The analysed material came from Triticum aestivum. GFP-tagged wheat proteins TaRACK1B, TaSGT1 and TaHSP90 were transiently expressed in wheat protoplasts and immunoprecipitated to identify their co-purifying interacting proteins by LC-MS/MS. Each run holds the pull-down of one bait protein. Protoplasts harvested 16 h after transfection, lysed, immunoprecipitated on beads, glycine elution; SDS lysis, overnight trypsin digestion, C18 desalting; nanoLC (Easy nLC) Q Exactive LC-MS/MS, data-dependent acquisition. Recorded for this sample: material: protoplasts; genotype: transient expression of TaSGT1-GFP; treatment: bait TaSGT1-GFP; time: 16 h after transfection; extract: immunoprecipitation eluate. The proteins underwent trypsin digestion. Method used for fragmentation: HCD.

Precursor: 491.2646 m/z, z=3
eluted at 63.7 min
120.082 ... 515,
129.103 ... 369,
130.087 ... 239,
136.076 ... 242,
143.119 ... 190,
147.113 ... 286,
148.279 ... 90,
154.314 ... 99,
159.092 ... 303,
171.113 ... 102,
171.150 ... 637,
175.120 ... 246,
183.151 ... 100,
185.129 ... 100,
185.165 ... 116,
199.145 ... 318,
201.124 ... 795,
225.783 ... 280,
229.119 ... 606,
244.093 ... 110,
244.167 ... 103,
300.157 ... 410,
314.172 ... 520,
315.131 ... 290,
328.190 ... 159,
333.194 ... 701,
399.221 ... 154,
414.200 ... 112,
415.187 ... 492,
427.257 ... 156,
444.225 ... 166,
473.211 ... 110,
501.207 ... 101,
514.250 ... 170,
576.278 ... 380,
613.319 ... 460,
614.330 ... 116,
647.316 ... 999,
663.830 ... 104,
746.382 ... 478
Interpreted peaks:
129.103  y1-H2O
130.087  y1-NH3
143.119  internal VA-CO
147.113  y1
159.092  immonium W
171.113  internal VA
171.150  a2
185.129  internal LA
199.145  b2
201.124  internal DL-CO
229.119  internal DL
244.093  internal DQ
300.157  internal DLA
314.172  b3
315.131  internal ADQ
328.190  internal VDL
333.194  y2
414.200  internal VADQ
427.257  b4
444.225  y3-NH3
501.207  internal ADQW
576.278  y4
613.319  b6
647.316  y5
746.382  y6
Possible sequences:
1) VVDLADIVADQWK - almost certain
Modified residues: none | From protein: Glyceraldehyde-3-phosphate dehydrogenase (CFC21_017810, A0A9R1J303) | Protein positions: 389-401 | Neutral mass: 1470.772 Da | Residues whose order the peaks leave open: A5-D6, D10-Q11